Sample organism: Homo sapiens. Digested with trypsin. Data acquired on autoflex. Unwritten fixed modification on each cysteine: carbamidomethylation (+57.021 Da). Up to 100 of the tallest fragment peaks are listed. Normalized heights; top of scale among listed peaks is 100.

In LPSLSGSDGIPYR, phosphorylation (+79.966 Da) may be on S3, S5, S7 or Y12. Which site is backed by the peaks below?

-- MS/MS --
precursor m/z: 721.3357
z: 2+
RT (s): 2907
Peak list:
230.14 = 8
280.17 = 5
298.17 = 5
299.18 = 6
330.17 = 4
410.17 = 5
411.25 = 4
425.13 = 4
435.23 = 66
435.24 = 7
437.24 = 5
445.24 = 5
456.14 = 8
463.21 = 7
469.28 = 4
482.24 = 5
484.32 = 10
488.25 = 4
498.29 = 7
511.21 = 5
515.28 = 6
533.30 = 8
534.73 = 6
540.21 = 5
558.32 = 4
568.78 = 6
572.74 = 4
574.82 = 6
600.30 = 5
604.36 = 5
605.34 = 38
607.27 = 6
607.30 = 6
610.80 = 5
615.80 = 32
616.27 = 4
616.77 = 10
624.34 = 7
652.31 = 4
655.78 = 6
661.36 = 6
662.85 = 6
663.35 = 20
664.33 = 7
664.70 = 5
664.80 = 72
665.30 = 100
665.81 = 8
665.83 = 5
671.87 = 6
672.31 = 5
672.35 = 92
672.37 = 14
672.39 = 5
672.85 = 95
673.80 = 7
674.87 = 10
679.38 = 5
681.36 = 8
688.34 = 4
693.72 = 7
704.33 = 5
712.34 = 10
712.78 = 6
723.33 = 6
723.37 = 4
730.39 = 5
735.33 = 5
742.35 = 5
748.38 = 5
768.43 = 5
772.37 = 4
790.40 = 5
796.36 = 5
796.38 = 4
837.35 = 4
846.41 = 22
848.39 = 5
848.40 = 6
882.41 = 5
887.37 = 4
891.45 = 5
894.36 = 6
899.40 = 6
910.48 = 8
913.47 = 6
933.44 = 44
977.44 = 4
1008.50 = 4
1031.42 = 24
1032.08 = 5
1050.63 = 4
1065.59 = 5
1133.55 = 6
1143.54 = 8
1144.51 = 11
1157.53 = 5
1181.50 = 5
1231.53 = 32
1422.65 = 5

The modification is assigned to S7: LPSLSGS[+79.9663]DGIPYR. Checked against b5 at 498.29 and y7 at 887.37: S7 fits, no fit for S5. The ion evidence from b5 at 498.29, y9 at 1031.42 and y10 at 1144.51 matches a modified S7 and not a modification on S3. The observation of y3 at 435.23, y5 at 605.34 and b9 at 894.36 is consistent with S7 and inconsistent with Y12.

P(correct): 0.98
Peak labels:
b3-H2O	280.17
b4	411.25
y3	435.23
b5	498.29
y5	605.34
y11-H2O 2+	607.27
y12-H3PO4 2+	615.80
y11 2+	616.27
b7-H3PO4	624.34
y12 2+	664.80
y12 2+ isotope	665.30
precursor-H3PO4 2+	672.35
precursor-H3PO4 2+ isotope	672.85
precursor-H2O 2+	712.34
b9-H3PO4	796.38
b8	837.35
y8-H3PO4	846.41
y7	887.37
b9	894.36
y9-H3PO4	933.44
y9	1031.42
y11-H3PO4	1133.55
y10	1144.51
y11	1231.53